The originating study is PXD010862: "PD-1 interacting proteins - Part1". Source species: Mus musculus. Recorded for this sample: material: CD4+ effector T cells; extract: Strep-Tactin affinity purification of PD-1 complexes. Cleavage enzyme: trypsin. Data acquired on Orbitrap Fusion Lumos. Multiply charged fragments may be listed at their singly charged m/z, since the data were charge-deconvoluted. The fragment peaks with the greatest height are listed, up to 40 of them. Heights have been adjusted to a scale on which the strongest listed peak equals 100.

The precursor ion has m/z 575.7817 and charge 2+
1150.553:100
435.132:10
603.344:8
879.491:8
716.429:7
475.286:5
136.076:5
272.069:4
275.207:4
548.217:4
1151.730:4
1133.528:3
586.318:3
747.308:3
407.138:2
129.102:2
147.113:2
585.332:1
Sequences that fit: {"C(+57.02)Q(-17.03)YLQAEKK": "90%"}
Mods: carbamidomethylation on C1 and ammonia loss on Q2; Error: +0.0 ppm; Explained intensity: 96%; Backbone bonds with an ion: 7 of 8; From protein: Myosin-9 (Myh9, Q8VDD5); Precursor neutral mass: 1149.549 Da
Annotated peaks: precursor 1150.55 | b3 435.13 | y5 603.34 | y7 879.49 | y6 716.43 | y4 475.29 | Imm-Y 136.08 | b2 272.07 | y2 275.21 | b4 548.22 | y5-NH3 586.32 | b6 747.31 | a3 407.14 | y1-H2O 129.10 | y1 147.11 | y5-H2O 585.33